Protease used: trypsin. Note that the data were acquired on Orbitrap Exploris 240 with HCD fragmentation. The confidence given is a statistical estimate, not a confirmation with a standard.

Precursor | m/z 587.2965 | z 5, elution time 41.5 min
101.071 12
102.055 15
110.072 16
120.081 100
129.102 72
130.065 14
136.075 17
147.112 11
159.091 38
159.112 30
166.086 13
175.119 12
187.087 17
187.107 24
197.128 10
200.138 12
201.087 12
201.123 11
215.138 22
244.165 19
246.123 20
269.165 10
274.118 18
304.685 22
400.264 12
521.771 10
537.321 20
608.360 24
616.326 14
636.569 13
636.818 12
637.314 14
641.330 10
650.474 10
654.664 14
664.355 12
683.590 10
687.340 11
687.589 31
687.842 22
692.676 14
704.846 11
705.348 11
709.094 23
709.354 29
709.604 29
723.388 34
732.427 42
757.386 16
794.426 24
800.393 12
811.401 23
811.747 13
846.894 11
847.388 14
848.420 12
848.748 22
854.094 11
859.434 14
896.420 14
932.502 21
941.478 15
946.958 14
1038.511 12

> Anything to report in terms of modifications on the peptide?
No modification to report.

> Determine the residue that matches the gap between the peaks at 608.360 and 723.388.
For a gap of 115.028, the match is aspartate (D), with residue mass 115.027.

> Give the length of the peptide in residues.
Peptide length = 25 residues.

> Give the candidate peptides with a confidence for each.
VSWQDLKDFMRQAGEVTFADAHRPK (high)

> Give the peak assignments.
101.071: imm Q
102.055: imm E
110.072: imm H
120.081: imm F
129.102: y1-H2O
147.112: y1
159.091: imm W
159.112: a2
187.107: b2
244.165: y2
269.165: y4^2
304.685: y5^2
400.264: y3
521.771: y9^2
537.321: y4
608.360: y5
692.676: y18^3
723.388: y6
794.426: y7
811.401: y21^3
854.094: y22^3
896.420: b15^2
941.478: y8
1038.511: y18^2

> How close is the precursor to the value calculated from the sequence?
The m/z calculates to 587.2963, so the error is +0.4 ppm.

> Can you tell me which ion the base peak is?
The peak at m/z 120.081 is imm F: the immonium ion of phenylalanine.

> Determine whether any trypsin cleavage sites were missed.
2 missed, following K7 and R11.